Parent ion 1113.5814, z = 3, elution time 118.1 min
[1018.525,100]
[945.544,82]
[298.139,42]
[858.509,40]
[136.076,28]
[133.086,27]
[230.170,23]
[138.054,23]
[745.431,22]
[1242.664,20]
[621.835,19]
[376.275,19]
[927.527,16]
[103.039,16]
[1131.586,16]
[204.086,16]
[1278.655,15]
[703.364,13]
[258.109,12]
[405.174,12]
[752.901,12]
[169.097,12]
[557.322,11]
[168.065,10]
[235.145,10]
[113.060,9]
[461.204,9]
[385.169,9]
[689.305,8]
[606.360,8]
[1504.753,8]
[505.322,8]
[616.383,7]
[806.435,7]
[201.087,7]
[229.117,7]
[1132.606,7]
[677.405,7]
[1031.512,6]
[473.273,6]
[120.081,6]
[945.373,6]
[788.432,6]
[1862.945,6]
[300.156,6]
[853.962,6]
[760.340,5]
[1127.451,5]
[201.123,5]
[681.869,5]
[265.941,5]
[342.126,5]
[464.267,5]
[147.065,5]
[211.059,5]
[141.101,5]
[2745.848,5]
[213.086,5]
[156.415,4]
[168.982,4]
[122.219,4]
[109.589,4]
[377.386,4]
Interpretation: (+229.16)-TITAELSPAEYVEAVQEFIPDEATEK(+229.16)
Match confidence: 99%
Calculated mass: 3337.7223 Da
Protein match: Secretoglobin family 2A member 2 (F6RVI6)
Residues: 72-97
Measured neutral mass: 3337.722 Da
Assigned peaks: 1018.525: y7, 945.544: b7, 298.139: internal PAE, 858.509: b6, 136.076: imm(Y), 230.170: whole tag, 745.431: b5, 1242.664: b10, 376.275: y1, 927.527: b7-18, 1131.586: y8, 1278.655: y9, 258.109: internal QE, 405.174: internal QEF, 169.097: internal PA, 461.204: internal PAEY, 385.169: internal SPAE, 606.360: y3, 1504.753: y25(2+), 505.322: y2, 616.383: b4, 806.435: y5, 201.087: internal AE, 229.117: internal VE, 677.405: y4, 120.081: imm(F), 788.432: y5-18, 300.156: internal VEA, 201.123: internal LS, 342.126: internal PDE, 141.101: internal PA-28, 213.086: internal PD

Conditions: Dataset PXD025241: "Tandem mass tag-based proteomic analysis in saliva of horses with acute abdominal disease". Species of origin: Equus caballus. The study asks how the salivary proteome of horses changes with acute abdominal disease, to find possible biomarkers. Saliva from diseased horses and healthy horses was labelled with TMT 6-plex and run in multiplexed sets, each containing a pooled internal standard. The sample: material: saliva; mixed conditions: acute abdominal disease and healthy horses with pooled internal standard. Proteins were cut into peptides with trypsin. Acquisition was done on Q Exactive Plus.